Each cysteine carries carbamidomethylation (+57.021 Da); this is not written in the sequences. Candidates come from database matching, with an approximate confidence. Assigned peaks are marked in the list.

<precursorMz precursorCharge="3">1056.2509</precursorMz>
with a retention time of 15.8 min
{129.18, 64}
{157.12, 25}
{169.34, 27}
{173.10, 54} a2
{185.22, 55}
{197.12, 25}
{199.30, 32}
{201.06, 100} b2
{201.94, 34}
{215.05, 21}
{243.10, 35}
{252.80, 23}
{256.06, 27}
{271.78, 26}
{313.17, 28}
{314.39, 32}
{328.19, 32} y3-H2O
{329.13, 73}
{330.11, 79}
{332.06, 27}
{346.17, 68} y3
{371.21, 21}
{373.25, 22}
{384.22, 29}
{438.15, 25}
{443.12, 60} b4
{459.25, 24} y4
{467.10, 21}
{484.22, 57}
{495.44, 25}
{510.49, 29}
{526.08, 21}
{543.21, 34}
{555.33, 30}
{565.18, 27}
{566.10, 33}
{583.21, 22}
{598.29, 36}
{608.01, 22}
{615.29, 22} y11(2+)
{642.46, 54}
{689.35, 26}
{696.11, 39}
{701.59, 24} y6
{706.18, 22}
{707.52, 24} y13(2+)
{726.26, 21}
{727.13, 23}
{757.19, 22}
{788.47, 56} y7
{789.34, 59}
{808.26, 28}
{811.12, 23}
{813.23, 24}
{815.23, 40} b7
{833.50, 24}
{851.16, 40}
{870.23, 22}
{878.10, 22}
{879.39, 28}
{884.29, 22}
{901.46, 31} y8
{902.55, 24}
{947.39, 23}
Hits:
1. SLIEDKEMPVKVEAALALQSLISNQIQAK (confidence 90%)
Molecular formula: C139H240N36O45S
Cleavages seen: 10 of 28
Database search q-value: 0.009
Measured neutral mass: 3165.731 Da

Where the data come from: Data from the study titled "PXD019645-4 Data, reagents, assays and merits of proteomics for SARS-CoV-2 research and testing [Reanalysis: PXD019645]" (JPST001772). Digestion protease: trypsin. The measurements were made on Orbitrap Fusion Lumos. The fragment scans are low resolution (about ±0.5 m/z).